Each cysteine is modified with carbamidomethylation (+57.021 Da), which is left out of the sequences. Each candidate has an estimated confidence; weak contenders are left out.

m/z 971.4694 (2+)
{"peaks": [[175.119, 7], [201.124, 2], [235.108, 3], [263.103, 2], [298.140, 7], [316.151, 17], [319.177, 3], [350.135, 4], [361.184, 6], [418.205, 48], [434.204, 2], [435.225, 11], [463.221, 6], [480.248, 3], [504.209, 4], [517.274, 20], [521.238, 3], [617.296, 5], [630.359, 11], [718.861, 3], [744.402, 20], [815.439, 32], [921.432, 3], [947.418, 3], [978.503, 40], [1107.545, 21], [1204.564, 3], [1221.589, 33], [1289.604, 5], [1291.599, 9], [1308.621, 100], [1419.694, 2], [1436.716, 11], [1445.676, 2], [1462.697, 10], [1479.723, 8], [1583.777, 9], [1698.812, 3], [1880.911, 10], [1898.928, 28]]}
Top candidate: LSDFK[Carbamyl]SNEYANLVGGER 90%
Modifications: carbamylation on K5
Chemical formula: C83H128N24O30
Calculated monoisotopic mass: 1940.9228 Da
Mass error: +0.7 ppm
Order not shown by the fragments: L1-S2, G15-E16
Peak labels: 1308.621 -> y_12+, 418.205 -> y_4+, 978.503 -> y_9+, 1221.589 -> y_11+, 815.439 -> y_8+, 1107.545 -> y_10+, 517.274 -> y_5+, 744.402 -> y_7+, 316.151 -> b_3+, 630.359 -> y_6+, 435.225 -> a_4+, 1462.697 -> y_13-NH3+, 1291.599 -> y_12-NH3+, 1479.723 -> y_13+, 175.119 -> y_1+, 298.140 -> b_3-H2O+, 361.184 -> y_3+, 463.221 -> b_4+, 617.296 -> b_5-NH3+, 350.135 -> int. SDF, 1204.564 -> y_11-NH3+, 235.108 -> int. YA, 521.238 -> int. SDFK[Carbamyl], 319.177 -> int. FK[Carbamyl], 947.418 -> b_8-NH3+, 201.124 -> b_2+, 434.204 -> int. DFK[Carbamyl], 263.103 -> int. DF

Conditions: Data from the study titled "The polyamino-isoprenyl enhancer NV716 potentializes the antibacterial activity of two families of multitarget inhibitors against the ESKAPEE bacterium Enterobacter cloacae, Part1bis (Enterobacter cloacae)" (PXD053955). Organism of origin: Enterobacter cloacae. The sample: strain: ATCC 23355; material: cell lysate; extract: streptavidin enrichment of click-labelled proteins. Protease used: trypsin. Run on Q Exactive Plus. These are deconvoluted peaks, so an ion of higher charge, the precursor included, can appear at its 1+ m/z.